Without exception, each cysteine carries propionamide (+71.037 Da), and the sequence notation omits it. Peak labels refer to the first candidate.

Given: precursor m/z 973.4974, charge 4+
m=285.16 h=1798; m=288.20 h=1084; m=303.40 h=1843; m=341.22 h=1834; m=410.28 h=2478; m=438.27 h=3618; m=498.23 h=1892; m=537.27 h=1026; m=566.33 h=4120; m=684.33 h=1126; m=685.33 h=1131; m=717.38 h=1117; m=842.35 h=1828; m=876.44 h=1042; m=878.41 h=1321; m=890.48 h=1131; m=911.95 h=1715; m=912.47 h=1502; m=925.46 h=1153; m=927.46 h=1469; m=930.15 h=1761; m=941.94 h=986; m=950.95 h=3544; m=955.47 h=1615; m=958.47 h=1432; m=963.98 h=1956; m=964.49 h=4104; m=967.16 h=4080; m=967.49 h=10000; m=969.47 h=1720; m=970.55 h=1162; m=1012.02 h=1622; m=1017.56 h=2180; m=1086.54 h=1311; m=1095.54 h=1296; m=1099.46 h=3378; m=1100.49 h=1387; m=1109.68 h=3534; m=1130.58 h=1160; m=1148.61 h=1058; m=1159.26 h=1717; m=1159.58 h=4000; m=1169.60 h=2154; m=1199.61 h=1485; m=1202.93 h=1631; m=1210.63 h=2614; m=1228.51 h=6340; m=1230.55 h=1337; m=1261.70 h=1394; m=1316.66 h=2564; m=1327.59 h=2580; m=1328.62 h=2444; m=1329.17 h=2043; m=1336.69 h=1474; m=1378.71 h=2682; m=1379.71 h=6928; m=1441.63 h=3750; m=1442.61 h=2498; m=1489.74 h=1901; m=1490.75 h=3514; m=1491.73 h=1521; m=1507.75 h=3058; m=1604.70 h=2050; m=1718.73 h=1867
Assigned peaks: 1086.54 y(9); 1199.61 y(10) +L; 1336.69 y(11) +H; 876.44 y(16)++; 1012.02 y(19)++ +SAL; 1169.60 y(22)++ +SDI; 1159.26 y(32)+++; 1202.93 y(33)+++ +M; 285.16 b(3) +ANV; 878.41 b(16)++; 969.47 b(18)-H2O++; 1159.58 y(32)+++ M+1
ID: ANVMSSQLHSLTHFSDISALTGGTVHLDEDQNPIKK, probability 90%
Molecular formula: C167H268N48O57S; Mass error: +8.6 ppm; Explained intensity: 14%; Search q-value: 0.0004; From protein: Neuroguidin (NGDN, Q8NEJ9); Protein positions: 262-297; Taxon: Homo sapiens; Order not fixed by the main ion series: A1-V3, S5-F14, S15-D16, S18-L20, T21-V25, D28-K36

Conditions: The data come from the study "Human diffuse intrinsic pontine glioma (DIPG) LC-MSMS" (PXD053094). The sample material stems from Homo sapiens. Sample conditions: material: anti-Flag immunoprecipitate from whole-cell lysate; extract: Flag affinity pull-down, SDS-PAGE gel bands. The digest was prepared with trypsin. Instrument: Q Exactive HF, HCD.